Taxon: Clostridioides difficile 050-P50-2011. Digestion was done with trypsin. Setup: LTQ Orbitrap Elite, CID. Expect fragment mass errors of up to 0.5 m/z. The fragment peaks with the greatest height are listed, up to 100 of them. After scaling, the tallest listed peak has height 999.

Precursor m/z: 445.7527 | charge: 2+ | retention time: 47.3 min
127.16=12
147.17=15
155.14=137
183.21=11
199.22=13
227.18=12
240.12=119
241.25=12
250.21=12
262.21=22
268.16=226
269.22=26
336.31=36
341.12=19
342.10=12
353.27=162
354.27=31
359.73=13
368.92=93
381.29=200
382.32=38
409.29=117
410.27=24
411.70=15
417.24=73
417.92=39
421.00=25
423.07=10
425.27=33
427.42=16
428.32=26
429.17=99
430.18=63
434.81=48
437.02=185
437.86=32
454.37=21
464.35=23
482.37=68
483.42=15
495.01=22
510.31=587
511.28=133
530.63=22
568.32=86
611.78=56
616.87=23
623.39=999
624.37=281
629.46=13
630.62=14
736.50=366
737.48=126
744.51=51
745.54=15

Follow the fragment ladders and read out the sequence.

The precursor's neutral mass is 889.491 Da, given m/z 445.7527 and charge 2+.

y ions: C-terminus first, starting mass water plus a proton (19.018):
y1 147.17: +128.15 = K/Q
y2 262.21: +115.04 = D
y3 409.29: +147.08 = F
y4 510.31: +101.02 = T
y5 623.39: +113.08 = L/I
y6 736.50: +113.11 = L/I
Whole peptide (MH+) minus the last y ion: 154.00 = a gap that could be G + P

The b ions, taken from the N-terminus, build up from a proton (1.007):
b2 155.14: +154.13 = a gap that could be G + P
b3 268.16: +113.02 = L/I
b4 381.29: +113.13 = L/I
b5 482.37: +101.08 = T
b6 629.46: +147.09 = F
b7 744.51: +115.05 = D
End of the b ladder to MH+ - H2O: 127.98 = K/Q

Combined: [154.13 Da]LLTFD(K/Q). These steps give only the mass of each gap. Mass does not tell L from I, so L stands for either.

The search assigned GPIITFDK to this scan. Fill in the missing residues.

154.13: GP, 154.074 by calculation
The peptide's calculated mass is 889.491 Da.

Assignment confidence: 99%
What each peak is: y1 = 147.17 | b2 = 155.14 | a3 = 240.12 | y2 = 262.21 | b3 = 268.16 | a4 = 353.27 | y6++ = 368.92 | b4 = 381.29 | b4 M+1 = 382.32 | y3 = 409.29 | y3 M+1 = 410.27 | y7++ = 417.24 | precursor-H2O++ = 437.02 | a5 = 454.37 | b5-H2O = 464.35 | b5 = 482.37 | b5 M+1 = 483.42 | y4 = 510.31 | y4 M+1 = 511.28 | y5 = 623.39 | y5 M+1 = 624.37 | b6 = 629.46 | y6 = 736.50 | y6 M+1 = 737.48 | b7 = 744.51 | b7 M+1 = 745.54